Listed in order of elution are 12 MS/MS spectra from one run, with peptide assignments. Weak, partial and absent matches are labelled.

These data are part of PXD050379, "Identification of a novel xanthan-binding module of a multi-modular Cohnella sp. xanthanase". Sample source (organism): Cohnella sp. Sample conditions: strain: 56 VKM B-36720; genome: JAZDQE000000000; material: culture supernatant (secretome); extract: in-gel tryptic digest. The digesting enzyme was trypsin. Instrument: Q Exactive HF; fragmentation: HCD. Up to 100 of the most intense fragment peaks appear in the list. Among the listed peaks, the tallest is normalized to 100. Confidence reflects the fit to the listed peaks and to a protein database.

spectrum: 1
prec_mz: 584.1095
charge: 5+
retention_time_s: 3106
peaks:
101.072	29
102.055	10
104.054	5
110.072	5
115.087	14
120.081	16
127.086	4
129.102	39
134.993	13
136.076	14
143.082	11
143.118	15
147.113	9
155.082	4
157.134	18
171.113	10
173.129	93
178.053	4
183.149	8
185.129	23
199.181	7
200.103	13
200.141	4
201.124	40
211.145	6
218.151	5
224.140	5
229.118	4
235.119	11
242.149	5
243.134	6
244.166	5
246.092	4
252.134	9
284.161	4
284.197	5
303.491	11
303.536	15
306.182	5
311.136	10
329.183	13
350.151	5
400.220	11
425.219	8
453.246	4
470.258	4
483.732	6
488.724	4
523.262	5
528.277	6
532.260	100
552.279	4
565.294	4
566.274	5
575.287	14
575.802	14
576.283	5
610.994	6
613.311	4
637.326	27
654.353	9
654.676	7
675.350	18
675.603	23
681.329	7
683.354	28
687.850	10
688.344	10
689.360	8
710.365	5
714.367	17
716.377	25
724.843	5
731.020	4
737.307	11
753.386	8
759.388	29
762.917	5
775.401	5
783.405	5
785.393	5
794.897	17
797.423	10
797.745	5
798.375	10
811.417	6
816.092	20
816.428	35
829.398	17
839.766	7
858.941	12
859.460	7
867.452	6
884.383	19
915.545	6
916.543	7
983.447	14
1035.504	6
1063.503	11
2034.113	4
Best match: SLQAAGLEVSMIKDVTPIPHN[Deamidated]GC[Carbamidomethyl]RPPK 99%
PTMs: deamidation on N21 and carbamidomethylation on C23; Share of listed intensity explained: 60%
Assigned peaks: imm Q at 101.07 | imm E at 102.06 | imm M at 104.05 | imm H at 110.07 | internal AA-CO at 115.09 | y1-H2O+ at 129.10 | internal AA at 143.08 | y1+ at 147.11 | y3++ at 171.11 | a2+ at 173.13 | internal PI-CO at 183.15 | internal QA at 200.10 | b2+ at 201.12 | internal PI at 211.15 | internal EV at 229.12 | internal PH at 235.12 | internal LQ at 242.15 | internal LE at 243.13 | y2+ at 244.17 | b3+ at 329.18 | b4+ at 400.22 | y11+++ at 425.22 | b5-H2O+ at 453.25 | y8++ at 483.73 | b6+ at 528.28 | y9++ at 532.26 | y11++ at 637.33 | y18+++ at 683.35 | y12++ at 687.85 | y6+ at 714.37 | y19+++ at 716.38 | b8-NH3+ at 753.39 | y20+++ at 759.39 | b15-H2O++ at 762.92 | y14++ at 794.90 | y22+++ at 816.09 | y22+++ isotope at 816.43 | y7+ at 829.40 | y23+++ at 839.77 | y15++ at 858.94 | y9+ at 1063.50

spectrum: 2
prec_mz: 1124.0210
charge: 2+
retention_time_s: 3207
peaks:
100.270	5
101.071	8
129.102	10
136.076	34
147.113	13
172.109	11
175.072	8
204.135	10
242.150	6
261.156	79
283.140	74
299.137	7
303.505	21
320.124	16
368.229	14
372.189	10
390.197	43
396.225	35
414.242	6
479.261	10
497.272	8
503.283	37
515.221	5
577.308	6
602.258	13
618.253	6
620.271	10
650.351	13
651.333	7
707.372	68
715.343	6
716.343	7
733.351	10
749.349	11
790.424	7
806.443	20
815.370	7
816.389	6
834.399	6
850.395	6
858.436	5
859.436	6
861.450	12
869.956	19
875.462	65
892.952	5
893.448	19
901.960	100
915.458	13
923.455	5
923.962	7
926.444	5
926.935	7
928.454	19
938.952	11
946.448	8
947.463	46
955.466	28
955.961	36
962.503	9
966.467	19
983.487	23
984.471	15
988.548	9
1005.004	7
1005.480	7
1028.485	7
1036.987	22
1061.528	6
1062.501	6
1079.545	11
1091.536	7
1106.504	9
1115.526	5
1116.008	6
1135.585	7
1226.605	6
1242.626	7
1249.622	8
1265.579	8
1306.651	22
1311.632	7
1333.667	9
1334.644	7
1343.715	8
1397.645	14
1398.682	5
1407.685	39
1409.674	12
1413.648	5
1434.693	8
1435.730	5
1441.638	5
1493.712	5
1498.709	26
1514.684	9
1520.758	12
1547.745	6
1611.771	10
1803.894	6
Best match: SSYP[Oxidation]GQITGNM[Oxidation]IC[Carbamidomethyl]VGFLEGGK 25%
Assigned peaks: imm Q at 101.07 | y1-H2O+ at 129.10 | imm Y at 136.08 | y1+ at 147.11 | b2+ at 175.07 | y2+ at 204.14 | y3+ at 261.16 | internal P[Oxidation]GQ at 299.14 | b3-H2O+ at 320.12 | y4-H2O+ at 372.19 | y4+ at 390.20 | y5+ at 503.28 | b6-H2O+ at 618.25 | y6+ at 650.35 | y7+ at 707.37 | b7+ at 749.35 | y8+ at 806.44 | b8+ at 850.40 | y18-H2O++ at 946.45 | y18++ at 955.47 | y18++ isotope at 955.96 | y9+ at 966.47 | y19-NH3++ at 1028.49 | y19++ at 1036.99 | y10-H2O+ at 1061.53 | y10+ at 1079.55 | precursor-NH3++ at 1115.53 | y11+ at 1226.61 | y13-CH4SO+ at 1333.67 | y13+ at 1397.65 | y14+ at 1498.71 | y15+ at 1611.77

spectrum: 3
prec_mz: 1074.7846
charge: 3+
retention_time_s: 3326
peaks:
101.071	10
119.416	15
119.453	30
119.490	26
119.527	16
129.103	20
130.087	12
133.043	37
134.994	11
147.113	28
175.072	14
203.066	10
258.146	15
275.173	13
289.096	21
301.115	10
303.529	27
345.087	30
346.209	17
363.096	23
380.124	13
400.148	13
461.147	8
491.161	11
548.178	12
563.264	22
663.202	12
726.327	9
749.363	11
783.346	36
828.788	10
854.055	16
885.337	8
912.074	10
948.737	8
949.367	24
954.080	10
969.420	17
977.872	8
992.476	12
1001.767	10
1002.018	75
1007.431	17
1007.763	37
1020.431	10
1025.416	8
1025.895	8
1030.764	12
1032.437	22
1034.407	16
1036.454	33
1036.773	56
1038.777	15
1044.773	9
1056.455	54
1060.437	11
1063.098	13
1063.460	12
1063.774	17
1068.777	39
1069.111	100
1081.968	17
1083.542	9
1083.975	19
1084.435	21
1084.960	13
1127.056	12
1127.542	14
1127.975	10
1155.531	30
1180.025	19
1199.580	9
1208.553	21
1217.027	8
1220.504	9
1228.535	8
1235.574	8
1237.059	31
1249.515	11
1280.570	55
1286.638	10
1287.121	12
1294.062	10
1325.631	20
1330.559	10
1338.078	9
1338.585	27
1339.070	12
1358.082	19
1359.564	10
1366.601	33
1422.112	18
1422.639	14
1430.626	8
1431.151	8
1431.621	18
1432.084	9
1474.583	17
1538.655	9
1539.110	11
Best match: no peptide assigned

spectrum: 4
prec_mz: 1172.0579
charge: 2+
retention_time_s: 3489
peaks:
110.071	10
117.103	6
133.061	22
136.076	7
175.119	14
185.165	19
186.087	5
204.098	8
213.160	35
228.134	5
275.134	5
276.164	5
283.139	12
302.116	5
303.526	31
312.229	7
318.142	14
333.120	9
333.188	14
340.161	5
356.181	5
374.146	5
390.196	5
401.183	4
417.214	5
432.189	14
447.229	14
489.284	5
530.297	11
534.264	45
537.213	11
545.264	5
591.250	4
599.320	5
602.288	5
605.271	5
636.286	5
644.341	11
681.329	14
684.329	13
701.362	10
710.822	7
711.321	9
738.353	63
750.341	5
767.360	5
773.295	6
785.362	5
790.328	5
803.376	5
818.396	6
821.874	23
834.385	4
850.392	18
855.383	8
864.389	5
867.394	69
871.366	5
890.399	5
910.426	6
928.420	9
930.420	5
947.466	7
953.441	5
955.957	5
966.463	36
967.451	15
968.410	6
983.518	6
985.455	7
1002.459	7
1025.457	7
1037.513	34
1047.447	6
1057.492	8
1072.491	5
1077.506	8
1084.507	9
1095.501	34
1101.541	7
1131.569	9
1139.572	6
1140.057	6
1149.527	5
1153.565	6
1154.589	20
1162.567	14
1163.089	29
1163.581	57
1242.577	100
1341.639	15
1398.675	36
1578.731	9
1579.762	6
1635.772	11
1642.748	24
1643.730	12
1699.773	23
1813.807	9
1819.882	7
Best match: LVVW[Dioxidation]NGPM[Oxidation]GVFEVEGFSNGTR 85%; else LVVW[Dioxidation]NGP[Oxidation]MGVFEVEGFSNGTR 5%
Localization is not certain.
PTMs: dioxidation on W4 and oxidation on M8; Share of listed intensity explained: 59%
Assigned peaks (best match): y1+ at 175.12 | a2+ at 185.17 | b2+ at 213.16 | y2+ at 276.16 | internal GPM[Oxidation] at 302.12 | b3+ at 312.23 | internal VW[Dioxidation] at 318.14 | internal W[Dioxidation]N at 333.12 | y3+ at 333.19 | internal PM[Oxidation]GV at 401.18 | internal VVW[Dioxidation] at 417.21 | internal VW[Dioxidation]N at 432.19 | y4+ at 447.23 | b4+ at 530.30 | y5+ at 534.26 | b5+ at 644.34 | y6+ at 681.33 | b6-NH3+ at 684.33 | b6+ at 701.36 | y7+ at 738.35 | y16-CH4SO++ at 818.40 | y15++ at 821.87 | y16++ at 850.39 | y8+ at 867.39 | b8-NH3+ at 928.42 | y9+ at 966.46 | b9-NH3+ at 985.46 | b9+ at 1002.46 | y10-H2O+ at 1077.51 | b10-NH3+ at 1084.51 | y10+ at 1095.50 | b10+ at 1101.54 | precursor-CH4SO++ at 1140.06 | y11+ at 1242.58 | y12+ at 1341.64 | y13+ at 1398.68 | y16-CH4SO+ at 1635.77 | y15+ at 1642.75 | y16+ at 1699.77 | y17+ at 1813.81

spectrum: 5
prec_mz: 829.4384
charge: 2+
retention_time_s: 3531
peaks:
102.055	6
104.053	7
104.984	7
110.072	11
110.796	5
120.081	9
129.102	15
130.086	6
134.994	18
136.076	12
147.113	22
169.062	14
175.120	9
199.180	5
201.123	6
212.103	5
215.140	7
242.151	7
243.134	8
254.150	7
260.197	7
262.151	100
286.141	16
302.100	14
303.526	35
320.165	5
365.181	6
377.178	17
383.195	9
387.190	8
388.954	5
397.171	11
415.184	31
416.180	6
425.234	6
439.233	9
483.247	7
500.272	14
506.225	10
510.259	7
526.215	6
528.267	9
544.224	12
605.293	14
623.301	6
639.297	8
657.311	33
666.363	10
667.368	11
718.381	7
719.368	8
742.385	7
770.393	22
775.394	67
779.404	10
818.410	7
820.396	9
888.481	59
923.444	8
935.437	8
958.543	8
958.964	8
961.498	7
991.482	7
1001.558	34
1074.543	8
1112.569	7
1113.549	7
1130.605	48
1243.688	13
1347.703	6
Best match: no reliable match

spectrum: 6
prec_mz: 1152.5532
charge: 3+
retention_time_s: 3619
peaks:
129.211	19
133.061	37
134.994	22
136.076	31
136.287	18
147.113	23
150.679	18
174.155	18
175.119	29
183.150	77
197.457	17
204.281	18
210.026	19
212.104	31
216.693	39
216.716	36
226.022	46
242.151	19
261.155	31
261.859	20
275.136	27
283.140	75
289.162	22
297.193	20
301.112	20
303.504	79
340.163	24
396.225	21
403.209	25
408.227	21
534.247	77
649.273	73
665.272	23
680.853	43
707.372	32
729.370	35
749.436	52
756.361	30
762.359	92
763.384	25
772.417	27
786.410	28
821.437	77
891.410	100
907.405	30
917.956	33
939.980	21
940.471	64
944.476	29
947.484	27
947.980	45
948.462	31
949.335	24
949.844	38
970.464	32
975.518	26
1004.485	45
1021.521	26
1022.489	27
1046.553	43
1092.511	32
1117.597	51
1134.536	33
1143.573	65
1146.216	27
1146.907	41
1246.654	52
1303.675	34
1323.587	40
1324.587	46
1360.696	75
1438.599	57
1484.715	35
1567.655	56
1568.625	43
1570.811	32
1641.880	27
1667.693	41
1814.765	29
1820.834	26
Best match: GIAIGHISPEAAEGGPIAFVEDGDM[Oxidation]IELDMNNR picked at isotope +1 99%
PTMs: oxidation on M25; Share of listed intensity explained: 46%
Assigned peaks: y1+ at 175.12 | internal GGP at 212.10 | b3+ at 242.15 | y2+ at 289.16 | y3+ at 403.21 | y4+ at 534.25 | y5+ at 649.27 | b15++ at 680.85 | b16++ at 729.37 | b8+ at 749.44 | y6+ at 762.36 | b18++ at 821.44 | y7+ at 891.41 | y15++ at 907.41 | b10+ at 975.52 | y8+ at 1004.49 | b11+ at 1046.55 | b12+ at 1117.60 | b24-H2O++ at 1143.57 | precursor-H2O+++ at 1146.22 | b13+ at 1246.65 | b14+ at 1303.68 | y11+ at 1323.59 | y11+ isotope at 1324.59 | b15+ at 1360.70 | y12+ at 1438.60 | y13+ at 1567.66 | b17+ at 1570.81 | b18+ at 1641.88

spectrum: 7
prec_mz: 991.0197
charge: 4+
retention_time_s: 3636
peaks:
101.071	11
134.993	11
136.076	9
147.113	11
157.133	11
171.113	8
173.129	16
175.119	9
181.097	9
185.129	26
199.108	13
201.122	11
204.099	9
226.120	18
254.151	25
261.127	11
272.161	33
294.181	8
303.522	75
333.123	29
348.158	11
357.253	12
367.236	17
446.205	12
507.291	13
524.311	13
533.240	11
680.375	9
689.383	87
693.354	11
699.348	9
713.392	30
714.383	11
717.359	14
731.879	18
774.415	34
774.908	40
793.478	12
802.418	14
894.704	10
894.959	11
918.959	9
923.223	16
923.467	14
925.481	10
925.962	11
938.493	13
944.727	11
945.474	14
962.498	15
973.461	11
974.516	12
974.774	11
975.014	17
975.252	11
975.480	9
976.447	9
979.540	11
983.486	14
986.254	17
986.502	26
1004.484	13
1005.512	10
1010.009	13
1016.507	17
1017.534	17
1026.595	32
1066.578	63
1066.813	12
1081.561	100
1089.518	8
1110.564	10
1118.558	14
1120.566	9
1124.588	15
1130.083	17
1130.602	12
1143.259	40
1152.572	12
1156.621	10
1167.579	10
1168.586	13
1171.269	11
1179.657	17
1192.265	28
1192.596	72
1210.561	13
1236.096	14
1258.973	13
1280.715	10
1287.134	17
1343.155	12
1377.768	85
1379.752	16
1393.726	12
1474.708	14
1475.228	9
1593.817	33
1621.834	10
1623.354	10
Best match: LASIM[Oxidation]GQPVVYVLTHDSIAVGEDGPTHEPIEQLASIR picked at isotope +2 90%
PTMs: oxidation on M5; Share of listed intensity explained: 36%
Assigned peaks: imm Q at 101.07 | imm Y at 136.08 | a2+ at 157.13 | y1+ at 175.12 | b2+ at 185.13 | b3-H2O+ at 254.15 | b3+ at 272.16 | internal M[Oxidation]GQ at 333.12 | internal SIM[Oxidation] at 348.16 | b4-H2O+ at 367.24 | internal IM[Oxidation]GQ at 446.21 | b7-H2O+ at 699.35 | b7+ at 717.36 | y14++ at 774.42 | b18-NH3++ at 962.50 | precursor-CH4SO++++ at 974.52 | precursor-CH4SO++++ isotope at 974.77 | precursor-NH3++++ at 986.25 | precursor-NH3++++ isotope at 986.50 | y19++ at 1010.01 | y9+ at 1026.60 | y30+++ at 1081.56 | y32+++ at 1143.26 | y22++ at 1167.58 | y33+++ at 1192.27 | y33+++ isotope at 1192.60 | y23++ at 1236.10 | y35+++ at 1258.97 | y12+ at 1393.73 | y30++ at 1621.83

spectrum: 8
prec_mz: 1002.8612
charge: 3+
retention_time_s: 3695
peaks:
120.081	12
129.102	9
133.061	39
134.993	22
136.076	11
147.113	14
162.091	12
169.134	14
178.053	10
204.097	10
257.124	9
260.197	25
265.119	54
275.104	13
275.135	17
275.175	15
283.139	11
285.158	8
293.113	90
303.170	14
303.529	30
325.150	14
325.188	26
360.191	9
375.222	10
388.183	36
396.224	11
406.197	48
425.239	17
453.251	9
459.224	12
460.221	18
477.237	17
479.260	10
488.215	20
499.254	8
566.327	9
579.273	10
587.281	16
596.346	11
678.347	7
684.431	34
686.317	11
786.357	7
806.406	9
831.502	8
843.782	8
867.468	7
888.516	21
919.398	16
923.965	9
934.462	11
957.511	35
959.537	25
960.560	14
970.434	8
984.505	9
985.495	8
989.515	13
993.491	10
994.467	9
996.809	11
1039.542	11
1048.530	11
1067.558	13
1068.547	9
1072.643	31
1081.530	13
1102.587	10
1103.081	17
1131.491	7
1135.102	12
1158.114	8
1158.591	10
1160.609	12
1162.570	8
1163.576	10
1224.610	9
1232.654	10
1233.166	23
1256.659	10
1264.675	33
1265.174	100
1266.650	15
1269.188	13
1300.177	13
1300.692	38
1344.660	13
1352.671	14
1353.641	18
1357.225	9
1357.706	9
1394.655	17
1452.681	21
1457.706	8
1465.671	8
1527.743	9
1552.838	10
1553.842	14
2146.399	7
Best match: EYIAPVQAGIEESM[Oxidation]KN[Deamidated]GVLAGFPLVDIK picked at isotope +1 90%
PTMs: oxidation on M14 and deamidation on N16; Share of listed intensity explained: 46%
Assigned peaks: imm F at 120.08 | y1-H2O+ at 129.10 | imm Y at 136.08 | y1+ at 147.11 | internal QAG at 257.12 | y2+ at 260.20 | a2+ at 265.12 | b2-H2O+ at 275.10 | b2+ at 293.11 | internal PVQ at 325.19 | y3+ at 375.22 | b3-H2O+ at 388.18 | internal APVQ at 396.22 | b3+ at 406.20 | internal PLVD at 425.24 | b4-H2O+ at 459.22 | b4+ at 477.24 | internal PVQAGI at 566.33 | y6+ at 684.43 | y7+ at 831.50 | y8+ at 888.52 | y20++ at 1067.56 | y10+ at 1072.64 | y21++ at 1103.08 | y22-H2O++ at 1158.11 | y22-NH3++ at 1158.59 | y24-CH4SO++ at 1233.17 | y24-NH3++ at 1256.66 | y24++ at 1265.17 | b24++ at 1266.65 | y25++ at 1300.69 | y26++ at 1357.23

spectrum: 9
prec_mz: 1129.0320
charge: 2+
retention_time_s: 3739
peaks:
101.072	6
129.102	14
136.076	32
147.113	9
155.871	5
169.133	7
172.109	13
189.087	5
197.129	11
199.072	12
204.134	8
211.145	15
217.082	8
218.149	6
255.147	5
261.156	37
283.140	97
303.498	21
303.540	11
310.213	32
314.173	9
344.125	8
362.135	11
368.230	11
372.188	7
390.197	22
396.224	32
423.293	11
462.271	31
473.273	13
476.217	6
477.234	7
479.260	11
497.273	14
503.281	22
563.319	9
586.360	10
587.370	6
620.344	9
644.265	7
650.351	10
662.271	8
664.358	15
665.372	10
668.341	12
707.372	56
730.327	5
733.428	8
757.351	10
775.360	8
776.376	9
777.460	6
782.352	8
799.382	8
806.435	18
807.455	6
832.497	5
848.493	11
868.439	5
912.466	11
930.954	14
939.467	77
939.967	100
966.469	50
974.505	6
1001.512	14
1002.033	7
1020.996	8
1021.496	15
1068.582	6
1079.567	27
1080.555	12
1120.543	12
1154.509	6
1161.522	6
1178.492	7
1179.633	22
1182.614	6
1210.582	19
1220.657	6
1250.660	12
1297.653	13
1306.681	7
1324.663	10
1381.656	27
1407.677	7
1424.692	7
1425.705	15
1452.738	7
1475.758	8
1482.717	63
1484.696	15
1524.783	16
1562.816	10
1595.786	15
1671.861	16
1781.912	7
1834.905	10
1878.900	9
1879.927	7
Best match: [Acetyl]-SSYPGQITGNMIC[Carbamidomethyl]VGFLEGGK 60%
Assigned peaks: imm Q at 101.07 | y1-H2O+ at 129.10 | imm Y at 136.08 | y1+ at 147.11 | a2+ at 189.09 | b2-H2O+ at 199.07 | y2+ at 204.13 | b2+ at 217.08 | y3+ at 261.16 | internal PGQ at 283.14 | b3-H2O+ at 362.14 | y4-H2O+ at 372.19 | y4+ at 390.20 | internal PGQI at 396.22 | internal PGQIT at 497.27 | y5+ at 503.28 | b6-H2O+ at 644.27 | y6+ at 650.35 | b6+ at 662.27 | y7+ at 707.37 | b7-H2O+ at 757.35 | b7+ at 775.36 | y8+ at 806.44 | y18-NH3++ at 930.95 | y18++ at 939.47 | y18++ isotope at 939.97 | y9+ at 966.47 | y19++ at 1021.00 | y19++ isotope at 1021.50 | y10+ at 1079.57 | y11+ at 1210.58 | y13+ at 1381.66 | y14+ at 1482.72 | y15+ at 1595.79

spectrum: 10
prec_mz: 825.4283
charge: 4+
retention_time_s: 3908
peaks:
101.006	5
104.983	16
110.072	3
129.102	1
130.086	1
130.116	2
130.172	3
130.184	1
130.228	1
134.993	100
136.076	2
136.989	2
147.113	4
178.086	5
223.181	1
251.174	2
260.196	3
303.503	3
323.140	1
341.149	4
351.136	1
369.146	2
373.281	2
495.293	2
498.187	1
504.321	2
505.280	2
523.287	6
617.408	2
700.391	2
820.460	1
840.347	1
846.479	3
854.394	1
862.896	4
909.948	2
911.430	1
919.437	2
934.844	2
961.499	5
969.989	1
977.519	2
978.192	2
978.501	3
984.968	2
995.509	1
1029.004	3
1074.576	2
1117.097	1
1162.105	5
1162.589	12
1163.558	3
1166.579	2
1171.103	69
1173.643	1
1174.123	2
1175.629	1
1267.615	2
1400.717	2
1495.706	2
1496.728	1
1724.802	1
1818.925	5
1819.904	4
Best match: NEQFINAAKIITHPNFNGNTLDNDIMLIK 90%
PTMs: none; Share of listed intensity explained: 14%
Assigned peaks: imm H at 110.07 | y1-H2O+ at 129.10 | y1-NH3+ at 130.09 | y1+ at 147.11 | y2+ at 260.20 | y3+ at 373.28 | y4+ at 504.32 | y5+ at 617.41 | y7+ at 846.48 | y16++ at 909.95 | y8+ at 961.50 | y17-NH3++ at 969.99 | y17++ at 978.50 | y18++ at 1029.00 | y9+ at 1074.58 | y10+ at 1175.63 | y16+ at 1818.93

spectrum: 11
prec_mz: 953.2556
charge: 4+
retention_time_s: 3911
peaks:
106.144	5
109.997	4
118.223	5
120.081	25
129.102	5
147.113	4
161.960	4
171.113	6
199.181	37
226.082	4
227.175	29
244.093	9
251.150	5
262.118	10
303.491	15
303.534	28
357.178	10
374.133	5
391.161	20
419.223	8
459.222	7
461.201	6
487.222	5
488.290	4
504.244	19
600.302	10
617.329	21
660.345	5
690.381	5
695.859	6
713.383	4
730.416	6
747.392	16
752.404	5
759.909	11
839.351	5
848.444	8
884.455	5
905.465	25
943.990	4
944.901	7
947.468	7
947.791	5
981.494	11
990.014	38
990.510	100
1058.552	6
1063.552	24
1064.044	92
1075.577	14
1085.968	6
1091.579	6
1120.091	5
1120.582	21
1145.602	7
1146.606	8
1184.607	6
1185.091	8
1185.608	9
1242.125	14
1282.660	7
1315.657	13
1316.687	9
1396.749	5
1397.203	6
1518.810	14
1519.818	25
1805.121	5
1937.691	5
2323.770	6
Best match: IHLETTGPEIVEAINSLDGKLDAFVAGIGTGGTISGAGK picked at isotope +1 85%
PTMs: none; Share of listed intensity explained: 18%
Assigned peaks: imm F at 120.08 | y1-H2O+ at 129.10 | y1+ at 147.11 | b2+ at 251.15 | y5+ at 419.22 | b12++ at 660.35 | y8+ at 690.38 | b13++ at 695.86 | y9+ at 747.39 | b7+ at 752.40 | y10+ at 848.44 | y11+ at 905.47 | y13-NH3+ at 1058.55 | y13+ at 1075.58 | b10+ at 1091.58 | y14+ at 1146.61 | b24++ at 1282.66

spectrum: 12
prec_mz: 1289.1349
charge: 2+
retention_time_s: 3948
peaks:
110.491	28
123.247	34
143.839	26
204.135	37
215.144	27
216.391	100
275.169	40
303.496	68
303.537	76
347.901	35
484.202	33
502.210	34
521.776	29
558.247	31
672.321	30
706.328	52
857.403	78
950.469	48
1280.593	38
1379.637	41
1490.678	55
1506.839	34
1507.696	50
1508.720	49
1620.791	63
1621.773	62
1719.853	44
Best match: AEVSDVANAVIQGADSVMLSGESAAGK picked at isotope +1 90%
PTMs: none; Share of listed intensity explained: 49%
Assigned peaks: y2+ at 204.14 | y3+ at 275.17 | b5-H2O+ at 484.20 | b5+ at 502.21 | b7+ at 672.32 | y8+ at 706.33 | b9+ at 857.40 | y10+ at 950.47 | y15+ at 1379.64 | y16-NH3+ at 1490.68 | y16+ at 1507.70 | y17+ at 1620.79 | y18+ at 1719.85